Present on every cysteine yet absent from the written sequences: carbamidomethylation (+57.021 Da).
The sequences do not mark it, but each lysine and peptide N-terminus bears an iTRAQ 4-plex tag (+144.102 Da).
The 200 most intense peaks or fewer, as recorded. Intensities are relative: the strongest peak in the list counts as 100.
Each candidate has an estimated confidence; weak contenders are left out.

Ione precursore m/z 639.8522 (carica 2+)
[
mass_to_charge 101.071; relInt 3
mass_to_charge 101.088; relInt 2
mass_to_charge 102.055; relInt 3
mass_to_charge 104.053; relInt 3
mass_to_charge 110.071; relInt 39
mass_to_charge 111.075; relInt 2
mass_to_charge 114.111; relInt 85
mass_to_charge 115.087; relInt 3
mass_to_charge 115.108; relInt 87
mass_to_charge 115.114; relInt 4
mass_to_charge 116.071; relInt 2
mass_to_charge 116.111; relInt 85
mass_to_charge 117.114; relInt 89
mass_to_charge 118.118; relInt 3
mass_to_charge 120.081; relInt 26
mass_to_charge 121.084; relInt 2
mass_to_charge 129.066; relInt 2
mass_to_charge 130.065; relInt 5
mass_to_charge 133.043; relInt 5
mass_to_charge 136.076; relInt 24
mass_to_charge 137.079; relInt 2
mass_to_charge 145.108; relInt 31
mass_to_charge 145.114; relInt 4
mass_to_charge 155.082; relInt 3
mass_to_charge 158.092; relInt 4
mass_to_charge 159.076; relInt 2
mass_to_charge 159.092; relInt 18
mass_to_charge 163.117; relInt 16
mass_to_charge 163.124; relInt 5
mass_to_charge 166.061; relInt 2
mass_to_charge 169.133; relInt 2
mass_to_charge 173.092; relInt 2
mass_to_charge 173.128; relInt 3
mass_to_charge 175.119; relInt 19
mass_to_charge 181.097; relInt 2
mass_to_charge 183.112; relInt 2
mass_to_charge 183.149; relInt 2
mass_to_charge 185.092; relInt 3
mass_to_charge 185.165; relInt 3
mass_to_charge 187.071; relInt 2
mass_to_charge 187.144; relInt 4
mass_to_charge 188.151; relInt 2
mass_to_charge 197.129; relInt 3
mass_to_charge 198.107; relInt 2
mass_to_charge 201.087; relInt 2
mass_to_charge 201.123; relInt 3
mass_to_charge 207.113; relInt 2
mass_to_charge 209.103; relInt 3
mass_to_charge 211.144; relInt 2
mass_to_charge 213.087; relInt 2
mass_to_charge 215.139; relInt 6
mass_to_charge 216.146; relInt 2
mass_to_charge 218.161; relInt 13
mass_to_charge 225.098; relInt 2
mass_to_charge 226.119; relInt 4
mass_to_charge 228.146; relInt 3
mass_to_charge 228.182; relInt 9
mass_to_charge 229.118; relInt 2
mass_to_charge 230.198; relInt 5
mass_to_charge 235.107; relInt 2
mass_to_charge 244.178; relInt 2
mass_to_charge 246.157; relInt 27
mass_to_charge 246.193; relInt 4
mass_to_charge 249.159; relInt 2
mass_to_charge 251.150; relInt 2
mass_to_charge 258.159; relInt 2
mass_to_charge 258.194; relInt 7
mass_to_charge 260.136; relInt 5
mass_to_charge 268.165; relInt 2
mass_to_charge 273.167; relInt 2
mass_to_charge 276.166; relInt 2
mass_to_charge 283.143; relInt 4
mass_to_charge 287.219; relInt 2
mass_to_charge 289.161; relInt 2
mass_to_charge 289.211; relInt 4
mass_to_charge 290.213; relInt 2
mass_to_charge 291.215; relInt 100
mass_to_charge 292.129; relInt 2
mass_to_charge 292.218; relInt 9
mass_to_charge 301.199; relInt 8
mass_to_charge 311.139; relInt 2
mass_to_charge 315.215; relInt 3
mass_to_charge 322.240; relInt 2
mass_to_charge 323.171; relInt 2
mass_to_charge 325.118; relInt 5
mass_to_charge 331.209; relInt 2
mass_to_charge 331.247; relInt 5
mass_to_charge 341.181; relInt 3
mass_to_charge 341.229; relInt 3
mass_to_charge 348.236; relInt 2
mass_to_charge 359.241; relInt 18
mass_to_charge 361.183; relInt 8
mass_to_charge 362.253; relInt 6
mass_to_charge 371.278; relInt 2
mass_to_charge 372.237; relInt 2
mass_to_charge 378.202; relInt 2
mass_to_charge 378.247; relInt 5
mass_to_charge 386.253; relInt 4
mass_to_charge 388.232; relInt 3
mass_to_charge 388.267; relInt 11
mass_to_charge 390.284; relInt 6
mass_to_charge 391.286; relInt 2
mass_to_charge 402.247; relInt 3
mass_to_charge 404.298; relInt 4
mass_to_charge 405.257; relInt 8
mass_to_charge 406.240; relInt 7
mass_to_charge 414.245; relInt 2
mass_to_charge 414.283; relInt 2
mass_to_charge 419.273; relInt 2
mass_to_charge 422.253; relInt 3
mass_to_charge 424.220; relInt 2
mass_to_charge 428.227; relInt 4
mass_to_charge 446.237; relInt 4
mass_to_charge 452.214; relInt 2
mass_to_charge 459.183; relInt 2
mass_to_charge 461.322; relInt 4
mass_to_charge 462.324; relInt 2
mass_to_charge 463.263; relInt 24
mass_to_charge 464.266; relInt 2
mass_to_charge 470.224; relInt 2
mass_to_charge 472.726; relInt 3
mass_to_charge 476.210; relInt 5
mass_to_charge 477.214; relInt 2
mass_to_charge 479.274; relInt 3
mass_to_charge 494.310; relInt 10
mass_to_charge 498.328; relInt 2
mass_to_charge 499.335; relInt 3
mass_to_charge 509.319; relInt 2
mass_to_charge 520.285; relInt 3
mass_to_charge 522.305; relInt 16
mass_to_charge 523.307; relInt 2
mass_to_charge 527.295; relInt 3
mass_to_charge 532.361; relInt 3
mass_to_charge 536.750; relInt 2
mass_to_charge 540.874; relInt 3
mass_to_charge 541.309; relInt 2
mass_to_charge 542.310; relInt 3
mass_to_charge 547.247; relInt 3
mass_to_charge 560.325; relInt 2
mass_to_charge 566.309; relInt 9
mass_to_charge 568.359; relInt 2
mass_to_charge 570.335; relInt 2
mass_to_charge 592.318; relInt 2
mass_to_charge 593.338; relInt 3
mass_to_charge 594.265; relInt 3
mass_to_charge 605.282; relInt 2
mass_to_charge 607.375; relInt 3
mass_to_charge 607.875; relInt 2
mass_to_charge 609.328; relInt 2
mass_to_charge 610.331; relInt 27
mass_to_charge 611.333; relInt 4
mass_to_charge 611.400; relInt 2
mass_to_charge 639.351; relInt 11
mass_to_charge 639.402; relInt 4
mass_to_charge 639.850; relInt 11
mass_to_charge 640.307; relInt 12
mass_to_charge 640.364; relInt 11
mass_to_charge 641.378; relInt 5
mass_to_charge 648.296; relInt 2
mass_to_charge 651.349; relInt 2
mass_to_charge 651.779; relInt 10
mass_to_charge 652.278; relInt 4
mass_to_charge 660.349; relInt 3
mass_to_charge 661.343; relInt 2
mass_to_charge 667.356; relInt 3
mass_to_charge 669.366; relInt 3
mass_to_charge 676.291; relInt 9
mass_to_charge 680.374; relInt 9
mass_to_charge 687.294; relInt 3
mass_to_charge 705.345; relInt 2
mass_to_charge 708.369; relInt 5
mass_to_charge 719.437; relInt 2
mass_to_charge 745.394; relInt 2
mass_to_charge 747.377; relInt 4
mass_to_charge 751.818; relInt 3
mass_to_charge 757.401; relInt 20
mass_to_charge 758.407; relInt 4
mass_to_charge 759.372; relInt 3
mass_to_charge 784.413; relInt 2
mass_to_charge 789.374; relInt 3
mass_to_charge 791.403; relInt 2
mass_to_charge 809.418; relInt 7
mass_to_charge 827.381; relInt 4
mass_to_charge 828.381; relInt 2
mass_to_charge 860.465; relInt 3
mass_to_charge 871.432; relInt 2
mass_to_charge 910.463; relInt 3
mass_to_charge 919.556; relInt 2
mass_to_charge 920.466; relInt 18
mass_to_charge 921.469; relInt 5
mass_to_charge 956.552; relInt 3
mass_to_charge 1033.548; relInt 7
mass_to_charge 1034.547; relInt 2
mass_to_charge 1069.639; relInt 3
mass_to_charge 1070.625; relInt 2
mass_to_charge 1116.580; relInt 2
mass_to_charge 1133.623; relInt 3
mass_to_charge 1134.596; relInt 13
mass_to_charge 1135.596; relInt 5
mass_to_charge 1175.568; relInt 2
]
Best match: TIYFFGDK (prob. 99%)
Modifications: only the fixed ones
Explained intensity: 56%
Bonds covered: 7 of 7
Protein: Phosphomannomutase 2 (Pmm2, Q9Z2M7)
Residues: 199-206
Taxon: Mus musculus
Peak identities:
* 114.111 = tag reporter
* 115.108 = tag reporter
* 115.114 = tag reporter
* 116.111 = tag reporter
* 117.114 = tag reporter
* 118.118 = tag reporter M+1
* 120.081 = immonium F
* 121.084 = immonium F M+1
* 136.076 = immonium Y
* 137.079 = immonium Y M+1
* 145.108 = intact tag
* 218.161 = a1
* 246.157 = b1
* 283.143 = int(YF-CO)
* 291.215 = y1
* 292.218 = y1 M+1
* 311.139 = int(YF)
* 331.247 = a2
* 341.229 = b2-H2O
* 359.241 = b2
* 388.232 = y2-H2O
* 406.240 = y2
* 424.220 = int(IYF)
* 446.237 = y3-NH3
* 463.263 = y3
* 464.266 = y3 M+1
* 494.310 = a3
* 522.305 = b3
* 523.307 = b3 M+1
* 592.318 = y4-H2O
* 610.331 = y4
* 611.333 = y4 M+1
* 639.850 = parent(2+)
* 641.378 = a4
* 669.366 = b4
* 757.401 = y5
* 758.407 = y5 M+1
* 920.466 = y6
* 921.469 = y6 M+1
* 1033.548 = y7
* 1034.547 = y7 M+1

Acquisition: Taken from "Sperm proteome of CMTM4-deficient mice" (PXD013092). Sample origin: Mus musculus. Sample conditions: material: sperm; itraq mix: Cmtm4 knockout and wild type. For digestion, trypsin was used. Acquisition was done on Q Exactive.